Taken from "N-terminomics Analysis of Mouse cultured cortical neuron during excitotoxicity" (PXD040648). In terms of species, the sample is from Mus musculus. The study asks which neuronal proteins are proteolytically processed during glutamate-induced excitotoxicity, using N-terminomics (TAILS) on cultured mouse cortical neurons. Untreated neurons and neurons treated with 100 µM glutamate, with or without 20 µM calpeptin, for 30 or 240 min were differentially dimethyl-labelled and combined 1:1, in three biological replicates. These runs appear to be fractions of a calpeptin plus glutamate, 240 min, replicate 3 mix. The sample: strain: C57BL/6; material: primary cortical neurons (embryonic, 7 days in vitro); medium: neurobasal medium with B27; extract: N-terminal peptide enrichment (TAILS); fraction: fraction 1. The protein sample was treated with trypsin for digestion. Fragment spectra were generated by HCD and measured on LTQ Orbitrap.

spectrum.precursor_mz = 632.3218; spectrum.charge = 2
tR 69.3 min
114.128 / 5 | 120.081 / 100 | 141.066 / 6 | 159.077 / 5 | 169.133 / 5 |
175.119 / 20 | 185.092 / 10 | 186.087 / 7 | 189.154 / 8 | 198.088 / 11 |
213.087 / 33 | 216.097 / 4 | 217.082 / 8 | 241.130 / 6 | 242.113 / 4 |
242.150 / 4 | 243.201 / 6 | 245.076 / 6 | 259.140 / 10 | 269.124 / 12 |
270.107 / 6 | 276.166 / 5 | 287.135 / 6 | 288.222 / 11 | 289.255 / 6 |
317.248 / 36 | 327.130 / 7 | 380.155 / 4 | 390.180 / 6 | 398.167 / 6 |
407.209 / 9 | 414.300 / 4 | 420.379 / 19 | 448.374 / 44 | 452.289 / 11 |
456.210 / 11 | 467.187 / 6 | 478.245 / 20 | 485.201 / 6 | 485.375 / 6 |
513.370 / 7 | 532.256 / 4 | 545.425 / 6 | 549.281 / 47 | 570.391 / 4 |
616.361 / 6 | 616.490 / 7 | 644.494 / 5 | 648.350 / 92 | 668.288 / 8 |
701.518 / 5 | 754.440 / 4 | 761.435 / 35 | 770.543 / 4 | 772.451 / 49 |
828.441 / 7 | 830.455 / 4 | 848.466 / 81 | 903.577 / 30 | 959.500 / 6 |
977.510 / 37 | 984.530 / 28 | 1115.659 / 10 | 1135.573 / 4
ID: AGGTESIVAAMTR, 99%
Formula: C51H90N16O19S; Error: +0.1 ppm; Share of listed intensity explained: 46%; Bonds covered: 11 of 12; From protein: Armadillo repeat-containing protein 6 (Armc6, Q8BNU0); Neutral mass: 1262.629 Da; Residues the ladder does not order: A1-G2
Annotation:
141.07: int. GT-H2O
159.08: int. GT
175.12: y1
186.09: b3
198.09: int. GGT-H2O
216.10: int. GGT
217.08: int. ES
242.15: int. VAA
259.14: y2-NH3
269.12: b4-H2O
276.17: y2
287.14: b4
390.18: y3-NH3
398.17: b5-H2O
407.21: y3
478.25: y4
485.20: b6-H2O
532.26: y5-NH3
549.28: y5
648.35: y6
761.44: y7
830.46: y8-H2O
848.47: y8
959.50: y9-H2O
977.51: y9
1135.57: y11